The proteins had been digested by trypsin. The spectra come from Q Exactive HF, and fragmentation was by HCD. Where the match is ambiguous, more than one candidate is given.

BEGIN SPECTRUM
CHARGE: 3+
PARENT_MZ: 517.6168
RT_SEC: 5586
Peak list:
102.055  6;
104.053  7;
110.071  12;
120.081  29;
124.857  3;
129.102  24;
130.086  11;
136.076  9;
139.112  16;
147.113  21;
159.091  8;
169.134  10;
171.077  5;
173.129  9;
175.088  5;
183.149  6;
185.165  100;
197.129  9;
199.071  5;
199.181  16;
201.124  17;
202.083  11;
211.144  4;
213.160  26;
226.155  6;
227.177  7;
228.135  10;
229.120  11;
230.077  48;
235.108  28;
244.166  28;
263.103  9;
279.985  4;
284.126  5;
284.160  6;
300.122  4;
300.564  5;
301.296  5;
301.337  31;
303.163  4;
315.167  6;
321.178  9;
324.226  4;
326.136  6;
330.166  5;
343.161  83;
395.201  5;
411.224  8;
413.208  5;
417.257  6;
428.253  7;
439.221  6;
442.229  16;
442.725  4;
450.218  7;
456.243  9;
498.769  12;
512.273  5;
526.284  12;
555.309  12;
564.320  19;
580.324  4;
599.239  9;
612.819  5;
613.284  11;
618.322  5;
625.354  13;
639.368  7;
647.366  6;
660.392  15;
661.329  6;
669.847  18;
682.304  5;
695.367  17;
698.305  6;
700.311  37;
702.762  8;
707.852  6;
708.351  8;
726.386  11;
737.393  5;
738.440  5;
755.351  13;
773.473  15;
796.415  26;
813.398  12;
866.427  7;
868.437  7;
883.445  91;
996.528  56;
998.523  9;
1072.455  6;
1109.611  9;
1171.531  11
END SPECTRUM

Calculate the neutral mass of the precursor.
Computed: 1549.829 Da. Method: (m/z − 1.00728) × 3.

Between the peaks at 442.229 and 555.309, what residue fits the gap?
The observed gap, 113.080, agrees with the residue mass of leucine or isoleucine (L/I), 113.084.

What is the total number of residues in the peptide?
Number of residues: 13.

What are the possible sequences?
1. VLNDIISTMFNRK (99%)

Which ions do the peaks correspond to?
immonium M (104.053) | immonium F (120.081) | y1-H2O (129.102) | y1-NH3 (130.086) | y1 (147.113) | a2 (185.165) | b2 (213.160) | int. LND (343.161) | y3 (417.257) | b4 (442.229) | int. LNDI (456.243) | y8^2 (498.769) | b5 (555.309) | y4 (564.320) | y10^2 (612.819) | y11-NH3^2 (661.329) | y11^2 (669.847) | y5 (695.367) | y12^2 (726.386) | y6 (796.415) | y7-NH3 (866.427) | y7 (883.445) | y8 (996.528) | y9 (1109.611)

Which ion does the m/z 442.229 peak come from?
Peak m/z 442.229 -> b4: the first 4 residues (VLND), charge 1+.

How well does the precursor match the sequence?
Calculated m/z: 517.6168; error: 0.0 ppm.

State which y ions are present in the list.
y1, y3, y4, y5, y6, y7, y8, y9, y10, y11 and y12.